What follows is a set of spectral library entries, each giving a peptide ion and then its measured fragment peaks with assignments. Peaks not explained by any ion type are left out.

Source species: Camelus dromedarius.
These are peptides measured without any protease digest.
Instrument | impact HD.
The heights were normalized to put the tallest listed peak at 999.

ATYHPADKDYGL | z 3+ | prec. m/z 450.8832
318.1450 19 b3-H2O
352.1870 58 y3
359.1550 18 internal DKD
384.1680 237 internal TYH-H2O
402.1770 999 internal TYH
407.1960 25 internal KDY
412.2200 246 internal PADK
439.7140 19 y8++
445.2200 84 a4
449.2100 23 y4-H2O
464.2150 24 internal KDYG
469.2230 21 internal YHPA
473.2160 64 b4
522.2210 16 internal DKDY
527.2460 280 internal PADKD
595.3120 49 y5
640.3050 20 y11++
690.3090 333 internal PADKDY
710.3380 115 y6
781.3700 45 y7
860.4140 54 y8-H2O
878.4260 911 y8
Confidence: very high, 99%